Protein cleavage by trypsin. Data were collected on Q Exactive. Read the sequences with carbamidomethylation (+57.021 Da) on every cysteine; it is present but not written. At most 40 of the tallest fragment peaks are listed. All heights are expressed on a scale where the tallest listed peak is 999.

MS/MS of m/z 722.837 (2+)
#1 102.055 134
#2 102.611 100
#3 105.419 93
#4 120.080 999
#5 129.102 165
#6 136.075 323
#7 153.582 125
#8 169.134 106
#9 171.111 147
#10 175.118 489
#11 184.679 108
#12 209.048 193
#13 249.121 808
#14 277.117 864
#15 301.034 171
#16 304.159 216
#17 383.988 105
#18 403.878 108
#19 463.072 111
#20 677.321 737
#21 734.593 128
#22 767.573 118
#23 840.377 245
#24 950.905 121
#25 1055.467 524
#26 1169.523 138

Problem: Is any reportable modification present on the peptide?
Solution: No.

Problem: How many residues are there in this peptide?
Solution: The peptide is 12 residues long.

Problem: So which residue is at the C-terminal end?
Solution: Arginine [R].

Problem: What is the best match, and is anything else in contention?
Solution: FEIGSAYPFEER, probability 0.99

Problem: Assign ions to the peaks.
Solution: imm. F 120.08 | b2 277.12 | a2 249.12 | y5 677.32 | y9 1055.47 | y1 175.12 | imm. Y 136.08 | y6 840.38 | y2 304.16 | IG internal 171.11 | imm. E 102.06